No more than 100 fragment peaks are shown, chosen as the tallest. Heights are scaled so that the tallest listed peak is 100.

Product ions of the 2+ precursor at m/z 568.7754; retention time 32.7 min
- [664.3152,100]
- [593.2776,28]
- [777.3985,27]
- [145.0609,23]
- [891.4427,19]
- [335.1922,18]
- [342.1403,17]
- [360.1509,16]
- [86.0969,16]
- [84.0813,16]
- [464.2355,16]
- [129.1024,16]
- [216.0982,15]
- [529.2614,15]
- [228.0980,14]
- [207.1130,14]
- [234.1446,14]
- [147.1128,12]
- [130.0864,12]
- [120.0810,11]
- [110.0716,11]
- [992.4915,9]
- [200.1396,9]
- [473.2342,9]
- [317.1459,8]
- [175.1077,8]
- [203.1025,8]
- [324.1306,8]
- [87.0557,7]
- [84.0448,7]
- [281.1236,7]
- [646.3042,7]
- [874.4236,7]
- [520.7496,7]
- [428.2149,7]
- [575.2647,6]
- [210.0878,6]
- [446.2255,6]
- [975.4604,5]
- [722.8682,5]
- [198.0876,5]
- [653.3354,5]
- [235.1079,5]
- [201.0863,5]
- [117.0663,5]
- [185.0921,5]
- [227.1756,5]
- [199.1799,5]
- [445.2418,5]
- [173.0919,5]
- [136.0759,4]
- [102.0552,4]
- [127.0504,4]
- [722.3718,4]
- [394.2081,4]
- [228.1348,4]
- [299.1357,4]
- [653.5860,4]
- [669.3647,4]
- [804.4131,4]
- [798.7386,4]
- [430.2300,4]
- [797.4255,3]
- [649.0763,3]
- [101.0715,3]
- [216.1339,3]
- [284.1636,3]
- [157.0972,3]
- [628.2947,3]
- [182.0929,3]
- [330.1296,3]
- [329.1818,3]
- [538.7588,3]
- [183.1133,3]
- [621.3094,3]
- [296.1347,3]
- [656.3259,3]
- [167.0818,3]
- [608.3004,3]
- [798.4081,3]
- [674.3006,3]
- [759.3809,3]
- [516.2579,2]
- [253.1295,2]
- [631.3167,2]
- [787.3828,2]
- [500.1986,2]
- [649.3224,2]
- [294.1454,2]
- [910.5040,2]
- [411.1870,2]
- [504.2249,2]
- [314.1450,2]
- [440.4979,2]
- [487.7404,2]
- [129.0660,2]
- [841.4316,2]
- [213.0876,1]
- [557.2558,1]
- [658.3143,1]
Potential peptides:
1. (carb)-TTNIAEETSK (0.99)
Modified residues: carbamylation on the N-terminus; Molecular formula: C45H77N13O21; Calculated monoisotopic mass: 1135.5357 Da; Precursor mass error: +0.5 ppm; Backbone bonds with an ion: 9 of 9
What each peak is: 84.0448 -> immonium E-H2O | 84.0813 -> immonium K-NH3 | 86.0969 -> immonium L/I | 87.0557 -> immonium N | 102.0552 -> immonium E | 117.0663 -> a1 | 129.1024 -> y1-H2O | 130.0864 -> y1-NH3 | 145.0609 -> b1 | 147.1128 -> y1 | 173.0919 -> AE-CO internal | 198.0876 -> TN-H2O internal | 200.1396 -> NI-CO internal | 201.0863 -> AE internal | 216.0982 -> TN internal | 216.1339 -> y2-H2O | 228.0980 -> b2-H2O | 228.1348 -> NI internal | 234.1446 -> y2 | 329.1818 -> TNI internal | 330.1296 -> AEE internal | 335.1922 -> y3 | 342.1403 -> b3-H2O | 360.1509 -> b3 | 428.2149 -> NIAE internal | 445.2418 -> a4 | 446.2255 -> y8^2 | 464.2355 -> y4 | 473.2342 -> b4 | 487.7404 -> y9-H2O^2 | 575.2647 -> y5-H2O | 593.2776 -> y5 | 646.3042 -> y6-H2O | 664.3152 -> y6 | 759.3809 -> y7-H2O | 777.3985 -> y7 | 874.4236 -> y8-NH3 | 891.4427 -> y8 | 975.4604 -> y9-NH3 | 992.4915 -> y9

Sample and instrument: This sample is of Homo sapiens origin. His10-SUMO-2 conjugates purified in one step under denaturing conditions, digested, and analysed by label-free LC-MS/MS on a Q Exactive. Experimental condition: strain: U2OS; treatment: hydroxyurea; time: 24 h; extract: His10-SUMO-2 conjugate purification (denaturing). Proteolytic enzyme: trypsin. Peptides were fragmented with HCD.